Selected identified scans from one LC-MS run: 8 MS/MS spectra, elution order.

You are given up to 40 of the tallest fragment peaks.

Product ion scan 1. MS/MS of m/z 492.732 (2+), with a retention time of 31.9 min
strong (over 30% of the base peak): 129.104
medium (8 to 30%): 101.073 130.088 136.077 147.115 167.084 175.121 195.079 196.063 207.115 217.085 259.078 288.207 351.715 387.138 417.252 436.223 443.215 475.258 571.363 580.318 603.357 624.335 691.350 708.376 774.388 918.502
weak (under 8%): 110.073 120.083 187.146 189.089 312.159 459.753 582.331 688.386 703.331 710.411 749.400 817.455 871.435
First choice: EM[Oxidation]QYELR
Probability: 0.99
Not ruled out: none close
Assigned peaks: y1 (175.12), y2 (288.21), y3 (417.25), y4 (580.32), y5 (708.38), y5-NH3 (691.35), b2-H2O (259.08), b3-H2O (387.14), immonium Q (101.07), immonium Y (136.08)
Likely co-fragmented peptide: VKDTITDVKDNVK (3+), giving y1 (147.12), y4 (475.26), y5 (603.36), y7 (817.46), y8 (918.50)

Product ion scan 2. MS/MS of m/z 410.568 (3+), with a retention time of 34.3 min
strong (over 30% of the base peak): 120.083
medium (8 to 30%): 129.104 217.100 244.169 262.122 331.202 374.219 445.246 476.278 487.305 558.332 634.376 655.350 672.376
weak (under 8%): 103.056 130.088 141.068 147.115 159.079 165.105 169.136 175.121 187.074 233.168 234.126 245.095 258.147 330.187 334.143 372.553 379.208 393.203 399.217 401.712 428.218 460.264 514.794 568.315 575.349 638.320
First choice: NPVTDKVSLEK
Probability: 0.90
Not ruled out: none close
Assigned peaks: y1 (147.12), y4 (476.28), y5 (575.35), y8++ (460.26), y10++ (558.33), y10+++ (372.55), b6 (655.35), y1-H2O (129.10), y1-NH3 (130.09), y2-H2O (258.15), b6-NH3 (638.32)

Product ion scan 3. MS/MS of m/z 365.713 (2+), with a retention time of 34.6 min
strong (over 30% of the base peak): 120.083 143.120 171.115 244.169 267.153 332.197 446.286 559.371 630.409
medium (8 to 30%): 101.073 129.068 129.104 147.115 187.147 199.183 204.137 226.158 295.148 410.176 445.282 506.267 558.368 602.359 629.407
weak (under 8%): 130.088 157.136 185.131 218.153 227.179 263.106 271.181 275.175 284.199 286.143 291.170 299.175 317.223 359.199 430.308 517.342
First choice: GAGDILGK
Probability: 0.90
Not ruled out: none close
Assigned peaks: y1 (147.12), y2 (204.14), y3 (317.22), y4 (430.31), y6 (602.36), b2 (129.07), y1-H2O (129.10), y1-NH3 (130.09), a2 (101.07)

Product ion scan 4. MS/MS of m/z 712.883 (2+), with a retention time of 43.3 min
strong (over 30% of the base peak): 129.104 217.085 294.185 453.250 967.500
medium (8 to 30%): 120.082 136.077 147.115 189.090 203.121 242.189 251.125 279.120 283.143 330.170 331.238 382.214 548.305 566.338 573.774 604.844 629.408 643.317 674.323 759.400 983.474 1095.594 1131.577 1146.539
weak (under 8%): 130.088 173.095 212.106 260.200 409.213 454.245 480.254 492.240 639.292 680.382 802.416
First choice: SEIKPNIYADFK
Probability: 0.99
Not ruled out: none close
Assigned peaks: y1 (147.12), y2 (294.19), y3 (409.21), y4 (480.25), y5 (643.32), y8 (967.50), y9 (1095.59), y9++ (548.31), y10++ (604.84), b2 (217.09), b3 (330.17), b10 (1131.58), y1-H2O (129.10), y1-NH3 (130.09), a2 (189.09), PN internal (212.11), IK internal (242.19), PNIYAD internal (674.32), immonium F (120.08), immonium Y (136.08)

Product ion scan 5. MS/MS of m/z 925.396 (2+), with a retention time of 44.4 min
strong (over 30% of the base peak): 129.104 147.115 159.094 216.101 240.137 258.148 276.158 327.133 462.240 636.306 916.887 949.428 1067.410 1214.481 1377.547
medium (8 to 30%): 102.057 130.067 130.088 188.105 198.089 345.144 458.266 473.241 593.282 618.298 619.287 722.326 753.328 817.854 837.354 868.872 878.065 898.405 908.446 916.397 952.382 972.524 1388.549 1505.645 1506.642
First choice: NTEKYFDDDEMWEK
Probability: 0.99
Not ruled out: none close
Assigned peaks: y1 (147.12), y2 (276.16), y3 (462.24), y4 (593.28), y5 (722.33), y6 (837.35), y7 (952.38), y8 (1067.41), y9 (1214.48), y10 (1377.55), y11 (1505.65), y11++ (753.33), y12++ (817.85), b2 (216.10), b3 (345.14), b4 (473.24), b5 (636.31), b7 (898.41), b11 (1388.55), y1-H2O (129.10), y1-NH3 (130.09), y2-H2O (258.15), b2-H2O (198.09), b3-H2O (327.13), b5-H2O (618.30), a2 (188.11), parent-NH3++ (916.89), immonium E (102.06), immonium W (159.09), y11 isotope (1506.64)

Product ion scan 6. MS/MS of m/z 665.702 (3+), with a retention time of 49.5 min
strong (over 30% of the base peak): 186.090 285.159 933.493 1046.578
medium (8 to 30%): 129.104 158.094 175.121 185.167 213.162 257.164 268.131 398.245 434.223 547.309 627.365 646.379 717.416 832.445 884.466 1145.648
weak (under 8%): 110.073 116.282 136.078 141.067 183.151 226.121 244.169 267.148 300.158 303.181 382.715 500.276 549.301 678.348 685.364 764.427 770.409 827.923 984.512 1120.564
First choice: KVLDAIEELGYHPNAVAR
Probability: 0.99
Not ruled out: none close
Assigned peaks: y1 (175.12), y6 (627.37), y7 (764.43), y7++ (382.72), y9 (984.51), y10++ (549.30), y12++ (678.35), y14++ (770.41), y15++ (827.92), y16++ (884.47), y1-NH3 (158.09), immonium H (110.07), immonium Y (136.08)

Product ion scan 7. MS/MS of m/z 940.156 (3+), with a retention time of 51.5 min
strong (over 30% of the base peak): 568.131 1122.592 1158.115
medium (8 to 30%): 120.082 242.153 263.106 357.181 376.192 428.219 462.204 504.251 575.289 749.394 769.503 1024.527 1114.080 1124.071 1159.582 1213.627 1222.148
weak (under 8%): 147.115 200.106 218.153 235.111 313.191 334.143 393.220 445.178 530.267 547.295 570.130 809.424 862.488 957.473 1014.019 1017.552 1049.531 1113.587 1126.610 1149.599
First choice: FDIQAPVSEFNRDEWNTPNKVIAK
Probability: 0.90
Not ruled out: none close
Assigned peaks: y1 (147.12), y2 (218.15), y7 (769.50), y17++ (1024.53), y19++ (1122.59), y20++ (1158.12), y21++ (1222.15), b2 (263.11), b3 (376.19), b4 (504.25), b5 (575.29), y19-H2O++ (1113.59), y19-NH3++ (1114.08), y20-NH3++ (1149.60), y21-NH3++ (1213.63), a2 (235.11), a5 (547.30), QA internal (200.11), IQ internal (242.15), IQA internal (313.19), DIQ internal (357.18), DIQA internal (428.22), immonium F (120.08)

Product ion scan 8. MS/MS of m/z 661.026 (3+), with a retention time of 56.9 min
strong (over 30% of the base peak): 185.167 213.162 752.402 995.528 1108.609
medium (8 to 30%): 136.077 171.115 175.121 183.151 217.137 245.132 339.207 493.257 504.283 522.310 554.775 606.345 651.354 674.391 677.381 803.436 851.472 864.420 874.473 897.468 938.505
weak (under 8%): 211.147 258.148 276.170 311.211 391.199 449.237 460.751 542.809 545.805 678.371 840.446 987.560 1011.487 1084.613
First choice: NHAGLIAYGPLAEGLLTDR
Probability: 0.90
Not ruled out: none close
Assigned peaks: y1 (175.12), y3 (391.20), y4 (504.28), y6 (674.39), y7 (803.44), y8 (874.47), y9 (987.56), y10 (1084.61), y10++ (542.81), b5 (493.26), b6 (606.35), b7 (677.38), b8 (840.45), b9 (897.47), b9++ (449.24), GPLA internal (339.21), immonium Y (136.08)
Likely co-fragmented peptide: LVIGSVTEFVTR (2+), giving b2 (213.16), y2 (276.17), y4 (522.31), y5 (651.35), y6 (752.40), y7 (851.47), y8 (938.51), y9 (995.53), y10 (1108.61)

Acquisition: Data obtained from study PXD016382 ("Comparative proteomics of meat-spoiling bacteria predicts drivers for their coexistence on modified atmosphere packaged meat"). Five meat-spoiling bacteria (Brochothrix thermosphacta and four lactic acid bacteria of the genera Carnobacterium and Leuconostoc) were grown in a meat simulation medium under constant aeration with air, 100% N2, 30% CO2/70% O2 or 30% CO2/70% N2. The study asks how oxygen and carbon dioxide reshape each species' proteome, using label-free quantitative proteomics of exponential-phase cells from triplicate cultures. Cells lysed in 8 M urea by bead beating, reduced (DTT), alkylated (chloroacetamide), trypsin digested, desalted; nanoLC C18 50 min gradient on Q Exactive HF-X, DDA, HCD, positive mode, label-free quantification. Sample details: material: bacterial cells; medium: meat simulation medium; time: exponential growth phase. The digest was prepared with trypsin. Instrument = Q Exactive HF-X; fragmentation = HCD.